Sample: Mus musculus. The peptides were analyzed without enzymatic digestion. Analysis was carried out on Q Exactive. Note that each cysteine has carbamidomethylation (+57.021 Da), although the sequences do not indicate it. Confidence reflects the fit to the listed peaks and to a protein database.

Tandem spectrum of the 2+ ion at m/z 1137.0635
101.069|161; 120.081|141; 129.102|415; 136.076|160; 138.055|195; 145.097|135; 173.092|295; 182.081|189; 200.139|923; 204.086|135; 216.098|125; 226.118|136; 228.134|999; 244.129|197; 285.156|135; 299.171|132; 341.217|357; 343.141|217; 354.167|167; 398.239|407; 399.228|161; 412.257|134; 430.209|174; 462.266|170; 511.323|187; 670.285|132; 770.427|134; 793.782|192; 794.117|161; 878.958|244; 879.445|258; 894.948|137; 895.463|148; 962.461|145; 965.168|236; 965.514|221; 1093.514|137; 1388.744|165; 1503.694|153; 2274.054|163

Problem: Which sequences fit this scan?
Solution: NIIGLQMGTNKFASQQGMTAY [strong]

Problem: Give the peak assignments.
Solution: y1 = 182.081 | y3 = 354.167 | y6 = 670.285 | y14 = 1503.694 | b2 = 228.134 | b3 = 341.217 | b4 = 398.239 | b5 = 511.323 | b7 = 770.427 | b13 = 1388.744 | b17++ = 894.948 | a2 = 200.139 | internal-TA-CO = 145.097 | internal-TA = 173.092 | internal-TN = 216.098 | internal-GLQ = 299.171 | internal-IGLQ = 412.257 | internal-GLQM = 430.209 | F immonium = 120.081 | Y immonium = 136.076

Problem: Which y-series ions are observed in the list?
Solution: y1, y3, y6 and y14.

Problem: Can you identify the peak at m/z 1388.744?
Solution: At m/z 1388.744 the ion is b13, which denotes the first 13 residues (NIIGLQMGTNKFA), charge 1+.